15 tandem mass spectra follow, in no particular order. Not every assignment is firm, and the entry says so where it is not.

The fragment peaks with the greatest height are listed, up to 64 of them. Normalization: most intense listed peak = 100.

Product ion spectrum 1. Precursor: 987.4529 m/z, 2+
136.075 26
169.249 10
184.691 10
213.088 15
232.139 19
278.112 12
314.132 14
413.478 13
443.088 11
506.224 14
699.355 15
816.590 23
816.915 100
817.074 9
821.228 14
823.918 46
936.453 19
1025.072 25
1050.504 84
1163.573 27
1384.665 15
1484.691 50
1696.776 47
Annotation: 936.45 [y7], 1050.50 [y8 +N], 1163.57 [y9 +L], 1484.69 [y12 +TGY], 1696.78 [y14 +PD], 278.11 [b2 +YN], 213.09 [int(PD)], 314.13 [int(PDT)], 136.08 [immonium Y]
Best match: YNPDTGYLNGE[+57.0215]QYNIR
How sure: 25%
Lower-ranked matches: none
Neutral mass: 1972.891 Da

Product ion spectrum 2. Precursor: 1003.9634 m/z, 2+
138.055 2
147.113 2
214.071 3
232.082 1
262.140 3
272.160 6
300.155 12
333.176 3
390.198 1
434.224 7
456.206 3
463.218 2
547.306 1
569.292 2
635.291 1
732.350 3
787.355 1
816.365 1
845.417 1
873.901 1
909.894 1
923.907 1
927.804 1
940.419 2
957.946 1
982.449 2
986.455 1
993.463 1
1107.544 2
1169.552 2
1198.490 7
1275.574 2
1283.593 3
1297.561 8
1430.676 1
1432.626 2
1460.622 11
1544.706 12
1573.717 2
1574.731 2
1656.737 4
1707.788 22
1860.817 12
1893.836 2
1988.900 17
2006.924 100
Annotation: none
Best match: unknown
Neutral mass: 2005.912 Da

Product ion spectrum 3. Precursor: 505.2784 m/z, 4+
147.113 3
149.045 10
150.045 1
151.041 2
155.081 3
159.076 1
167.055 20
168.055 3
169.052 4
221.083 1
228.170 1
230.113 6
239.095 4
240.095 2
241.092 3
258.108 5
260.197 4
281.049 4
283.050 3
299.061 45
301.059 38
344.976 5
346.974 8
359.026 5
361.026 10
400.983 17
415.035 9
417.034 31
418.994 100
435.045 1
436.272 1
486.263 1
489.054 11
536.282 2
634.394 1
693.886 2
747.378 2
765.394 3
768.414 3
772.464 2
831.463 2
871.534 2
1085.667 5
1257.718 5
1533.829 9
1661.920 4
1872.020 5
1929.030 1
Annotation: 147.11 [y1 +K], 260.20 [y2 +L], 772.46 [y6], 871.53 [y7 +V], 436.27 [y7(2+)], 1085.67 [y9 +TL], 1257.72 [y11 +GD], 693.89 [y12(2+) +E], 1533.83 [y13 +F], 1661.92 [y14 +K], 831.46 [y14(2+)], 258.11 [b2 +[+57.0215]-AE], 240.10 [b2-18], 230.11 [a2]
Best match: [+57.0215]-AEVKFEGDTLVNRIELK
How sure: 25%
Lower-ranked matches: AE[+57.0215]VKFEGDTLVNRIELK (prob. 15%)
Neutral mass: 2017.084 Da

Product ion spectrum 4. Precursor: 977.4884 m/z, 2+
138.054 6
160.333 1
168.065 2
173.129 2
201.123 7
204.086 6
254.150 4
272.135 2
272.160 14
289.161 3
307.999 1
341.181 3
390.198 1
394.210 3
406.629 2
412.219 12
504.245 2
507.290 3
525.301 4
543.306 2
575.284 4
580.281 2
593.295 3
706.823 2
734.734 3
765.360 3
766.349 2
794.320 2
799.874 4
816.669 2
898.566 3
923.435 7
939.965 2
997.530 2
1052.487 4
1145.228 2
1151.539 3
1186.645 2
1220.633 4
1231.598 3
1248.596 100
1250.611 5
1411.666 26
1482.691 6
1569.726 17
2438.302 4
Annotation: none
Best match: unidentified
Neutral mass: 1952.962 Da

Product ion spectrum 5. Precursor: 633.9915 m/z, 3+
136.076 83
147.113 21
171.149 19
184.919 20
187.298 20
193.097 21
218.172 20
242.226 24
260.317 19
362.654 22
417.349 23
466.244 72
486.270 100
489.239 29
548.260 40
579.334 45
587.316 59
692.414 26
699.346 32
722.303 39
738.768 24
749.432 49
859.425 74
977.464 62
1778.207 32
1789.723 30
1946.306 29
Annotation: 147.11 [y1 +K], 486.27 [y4 +PNQ], 587.32 [y5 +T], 859.43 [y8 +GSQ], 466.24 [b4], 579.33 [b5 +L], 692.41 [b6 +I], 749.43 [b7 +G], 699.35 [b13-17(2+)], 136.08 [immonium Y]
Best match: ASH[+57.0215]ILIGYEGSQTPNQK
How sure: 50%
Lower-ranked matches: [+57.0215]-ASHILIGYEGSQTPNQK (prob. 15%)
Neutral mass: 1898.953 Da

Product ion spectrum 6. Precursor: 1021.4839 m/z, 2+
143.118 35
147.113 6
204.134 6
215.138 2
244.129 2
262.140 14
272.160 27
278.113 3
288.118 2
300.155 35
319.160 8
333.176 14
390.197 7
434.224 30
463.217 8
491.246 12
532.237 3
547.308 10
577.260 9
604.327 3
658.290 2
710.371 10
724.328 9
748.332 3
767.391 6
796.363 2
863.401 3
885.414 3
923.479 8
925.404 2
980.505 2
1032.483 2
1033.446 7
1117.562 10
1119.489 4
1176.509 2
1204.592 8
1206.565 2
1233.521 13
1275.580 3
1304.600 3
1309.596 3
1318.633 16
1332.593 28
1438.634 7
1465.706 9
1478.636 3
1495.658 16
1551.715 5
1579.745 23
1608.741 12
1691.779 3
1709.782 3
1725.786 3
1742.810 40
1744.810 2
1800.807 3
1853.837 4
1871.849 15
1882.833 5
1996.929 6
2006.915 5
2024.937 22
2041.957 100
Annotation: none
Best match: not identified
Neutral mass: 2040.953 Da

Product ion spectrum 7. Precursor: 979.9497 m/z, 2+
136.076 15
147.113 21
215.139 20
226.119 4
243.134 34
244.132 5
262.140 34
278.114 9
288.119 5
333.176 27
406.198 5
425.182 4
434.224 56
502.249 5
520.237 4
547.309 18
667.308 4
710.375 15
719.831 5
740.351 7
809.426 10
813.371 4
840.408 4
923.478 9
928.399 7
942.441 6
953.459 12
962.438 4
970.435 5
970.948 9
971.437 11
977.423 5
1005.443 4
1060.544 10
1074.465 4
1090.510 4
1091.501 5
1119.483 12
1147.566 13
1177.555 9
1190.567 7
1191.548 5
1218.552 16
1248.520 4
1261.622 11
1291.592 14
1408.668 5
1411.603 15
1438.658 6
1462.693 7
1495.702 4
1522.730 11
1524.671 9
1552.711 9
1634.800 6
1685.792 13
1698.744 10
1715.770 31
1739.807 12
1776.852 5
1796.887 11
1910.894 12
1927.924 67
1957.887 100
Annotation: 1005.44 [b9], 243.13 [y2-17], 970.95 [p-18(2+)], 971.44 [p-17(2+)], 136.08 [immonium Y]
Best match: LDETQM[+15.9949]ASITN[+0.9840]YIDSQL
How sure: 10%
Lower-ranked matches: LDETQ[+0.9840]M[+15.9949]ASITNYIDSQL (prob. 10%); LDETQM[+15.9949]ASITNYIDSQ[+0.9840]L (prob. 5%)
Neutral mass: 1957.885 Da

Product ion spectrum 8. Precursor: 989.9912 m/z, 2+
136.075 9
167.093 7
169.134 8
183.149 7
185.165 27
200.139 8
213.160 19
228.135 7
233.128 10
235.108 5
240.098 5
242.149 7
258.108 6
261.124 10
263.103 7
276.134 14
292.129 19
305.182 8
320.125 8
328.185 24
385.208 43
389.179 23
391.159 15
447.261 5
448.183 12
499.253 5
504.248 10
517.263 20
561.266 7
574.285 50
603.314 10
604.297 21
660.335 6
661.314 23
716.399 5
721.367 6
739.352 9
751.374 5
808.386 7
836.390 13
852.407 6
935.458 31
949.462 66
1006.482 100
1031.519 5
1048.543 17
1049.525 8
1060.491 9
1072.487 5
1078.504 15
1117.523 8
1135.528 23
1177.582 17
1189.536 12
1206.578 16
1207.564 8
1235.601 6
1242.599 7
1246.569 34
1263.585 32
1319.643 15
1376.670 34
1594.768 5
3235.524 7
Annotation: 305.18 [y3 +GTK], 517.26 [y5 +PD], 604.30 [y6 +S], 751.37 [y7 +F], 852.41 [y8 +T], 949.46 [y9 +P], 1078.50 [y10 +E], 1206.58 [y11 +Q], 1319.64 [y12 +I], 1594.77 [y14 +FQ], 213.16 [b2 +LV], 385.21 [b3 +D[+57.0215]], 660.34 [b5 +FQ], 499.25 [y5-18], 1060.49 [y10-18], 1189.54 [y11-17], 185.17 [a2], 448.18 [int(D[+57.0215]FQ)], 561.27 [int(D[+57.0215]FQI)]
Best match: LVD[+57.0215]FQIQEPTFSPDGTK
How sure: 35%
Lower-ranked matches: LVDFQIQE[+57.0215]PTFSPDGTK (prob. 30%)
Neutral mass: 1977.968 Da

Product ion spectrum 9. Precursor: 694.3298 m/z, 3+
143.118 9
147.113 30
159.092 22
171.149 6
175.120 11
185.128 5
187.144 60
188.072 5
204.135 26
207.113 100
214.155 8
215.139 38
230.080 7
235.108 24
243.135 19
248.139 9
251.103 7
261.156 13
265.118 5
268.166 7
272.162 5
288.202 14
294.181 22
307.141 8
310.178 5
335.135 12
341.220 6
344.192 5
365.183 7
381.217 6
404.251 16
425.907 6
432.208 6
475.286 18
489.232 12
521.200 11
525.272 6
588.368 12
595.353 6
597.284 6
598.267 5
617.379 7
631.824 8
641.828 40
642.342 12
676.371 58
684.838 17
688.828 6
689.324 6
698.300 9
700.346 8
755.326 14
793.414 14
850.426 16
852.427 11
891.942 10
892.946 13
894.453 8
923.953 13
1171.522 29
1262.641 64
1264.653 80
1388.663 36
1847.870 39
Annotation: none
Best match: no peptide assigned
Neutral mass: 2079.968 Da

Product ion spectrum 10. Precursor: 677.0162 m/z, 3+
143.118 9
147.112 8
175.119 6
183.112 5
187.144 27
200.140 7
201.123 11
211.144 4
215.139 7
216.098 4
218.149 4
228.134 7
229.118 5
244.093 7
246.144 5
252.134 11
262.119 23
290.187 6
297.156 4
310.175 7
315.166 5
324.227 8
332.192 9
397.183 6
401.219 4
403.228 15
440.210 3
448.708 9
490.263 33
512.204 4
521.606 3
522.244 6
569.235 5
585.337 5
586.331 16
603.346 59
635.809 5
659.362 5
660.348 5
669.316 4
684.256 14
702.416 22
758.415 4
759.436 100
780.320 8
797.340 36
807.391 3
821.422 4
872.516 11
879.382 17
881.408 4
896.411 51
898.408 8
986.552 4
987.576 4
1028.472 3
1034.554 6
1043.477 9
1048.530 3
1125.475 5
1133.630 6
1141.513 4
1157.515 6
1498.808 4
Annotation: 147.11 [y1 +K], 218.15 [y2 +A], 332.19 [y3 +N], 403.23 [y4 +A], 490.26 [y5 +S], 603.35 [y6 +L], 702.42 [y7 +V], 759.44 [y8 +G], 872.52 [y9 +L], 986.55 [y10 +N], 1133.63 [y11 +F], 569.24 [b5], 684.26 [b6 +D], 797.34 [b7 +L], 896.41 [b8 +V], 1043.48 [b9 +F], 1157.52 [b10 +N], 200.14 [y2-18], 201.12 [y2-17], 315.17 [y3-17], 585.34 [y6-18], 780.32 [b7-17], 879.38 [b8-17], 228.13 [int(NL)], 229.12 [int(DL)], 262.12 [int(FN)], 397.18 [int(PNNA)]
Best match: D[+57.0215]PNNADLVFNLGVLSANAK
How sure: 25%
Lower-ranked matches: [+57.0215]-DPNNADLVFNLGVLSANAK (prob. 25%); DPNNAD[+57.0215]LVFNLGVLSANAK (prob. 20%)
Neutral mass: 2028.027 Da

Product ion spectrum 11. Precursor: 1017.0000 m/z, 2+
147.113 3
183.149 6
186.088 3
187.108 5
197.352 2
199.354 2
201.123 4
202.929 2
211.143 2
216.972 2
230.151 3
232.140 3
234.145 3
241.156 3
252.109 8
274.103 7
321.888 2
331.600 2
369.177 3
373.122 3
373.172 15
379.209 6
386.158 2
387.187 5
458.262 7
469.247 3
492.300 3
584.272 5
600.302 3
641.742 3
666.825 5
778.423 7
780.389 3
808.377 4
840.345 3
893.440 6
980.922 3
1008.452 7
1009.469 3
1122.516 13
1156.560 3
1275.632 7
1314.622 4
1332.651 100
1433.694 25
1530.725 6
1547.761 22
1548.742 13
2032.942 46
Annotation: none
Best match: no confident match
Neutral mass: 2031.985 Da

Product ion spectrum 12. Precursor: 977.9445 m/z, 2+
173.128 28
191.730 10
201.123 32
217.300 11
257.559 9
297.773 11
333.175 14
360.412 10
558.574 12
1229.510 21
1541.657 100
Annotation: 333.18 [y2 +E[+57.0215]K], 1229.51 [y10], 1541.66 [y13 +PSQ], 201.12 [b2 +TV], 173.13 [a2]
Best match: TVVNPSQANDM[+15.9949]SAYQE[+57.0215]K
How sure: 30%
Lower-ranked matches: TVVNPSQAND[+57.0215]M[+15.9949]SAYQEK (prob. 5%)
Neutral mass: 1953.874 Da

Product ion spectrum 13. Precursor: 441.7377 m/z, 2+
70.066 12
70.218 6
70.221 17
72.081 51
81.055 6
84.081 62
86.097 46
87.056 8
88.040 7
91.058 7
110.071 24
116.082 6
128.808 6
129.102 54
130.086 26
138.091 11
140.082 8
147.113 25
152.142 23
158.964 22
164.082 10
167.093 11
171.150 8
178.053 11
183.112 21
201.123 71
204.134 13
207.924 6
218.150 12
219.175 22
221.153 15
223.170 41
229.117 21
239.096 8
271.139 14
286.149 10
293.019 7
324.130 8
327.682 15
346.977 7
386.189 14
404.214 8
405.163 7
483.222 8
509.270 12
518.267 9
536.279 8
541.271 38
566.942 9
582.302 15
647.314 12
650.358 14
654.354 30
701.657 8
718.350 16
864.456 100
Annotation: 147.11 [y1 +K], 218.15 [y2 +A], 541.27 [y4 +H[+57.0215]E], 271.14 [y4(2+)], 654.35 [y5 +L], 327.68 [y5(2+)], 229.12 [b2 +EV], 536.28 [b4 +LH[+57.0215]], 129.10 [y1-18], 130.09 [y1-17], 518.27 [b4-18], 647.31 [b5-18], 718.35 [b6-18], 201.12 [a2], 72.08 [immonium V], 84.08 [immonium K-17], 86.10 [immonium L/I], 110.07 [immonium H]
Best match: EVLH[+57.0215]EAK
How sure: 45%
Lower-ranked matches: EVLHE[+57.0215]AK (prob. 30%)
Neutral mass: 881.461 Da

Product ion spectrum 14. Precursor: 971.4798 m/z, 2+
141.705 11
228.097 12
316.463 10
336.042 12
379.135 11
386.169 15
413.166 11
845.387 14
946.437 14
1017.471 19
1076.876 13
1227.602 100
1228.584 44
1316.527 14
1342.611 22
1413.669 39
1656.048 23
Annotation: 845.39 [y7], 946.44 [y8 +T], 1017.47 [y9 +A], 1227.60 [y11 +PI], 1342.61 [y12 +D], 1413.67 [y13 +A], 228.10 [b3-18]
Best match: TSGLGIADPIATND[+57.0215]TPEGR
How sure: 20%
Lower-ranked matches: TSGLGIADPIATNDTPE[+57.0215]GR (prob. 15%)
Neutral mass: 1940.945 Da

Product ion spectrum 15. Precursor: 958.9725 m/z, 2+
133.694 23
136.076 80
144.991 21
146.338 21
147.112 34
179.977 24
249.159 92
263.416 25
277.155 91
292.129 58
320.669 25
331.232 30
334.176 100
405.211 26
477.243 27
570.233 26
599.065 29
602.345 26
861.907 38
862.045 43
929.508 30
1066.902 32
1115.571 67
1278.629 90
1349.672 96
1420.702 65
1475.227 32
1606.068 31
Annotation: 147.11 [y1 +K], 331.23 [y3 +AI], 929.51 [y9], 1115.57 [y10 +E[+57.0215]], 1278.63 [y11 +Y], 1349.67 [y12 +A], 1420.70 [y13 +A], 277.16 [b2 +YL], 334.18 [b3 +G], 249.16 [a2], 292.13 [int(GYA)], 405.21 [int(LGYA)], 136.08 [immonium Y]
Best match: YLGYAAYE[+57.0215]NGNVDVAIK
How sure: 55%
Lower-ranked matches: YLGYAAYENGNVD[+57.0215]VAIK (prob. 20%)
Neutral mass: 1915.930 Da

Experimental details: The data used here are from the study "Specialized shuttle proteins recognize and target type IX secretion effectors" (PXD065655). Taxon: Flavobacterium johnsoniae. Proteolysis: trypsin. Which instrument? Q Exactive Plus. The software merged each recognised isotope cluster into one peak at charge 1.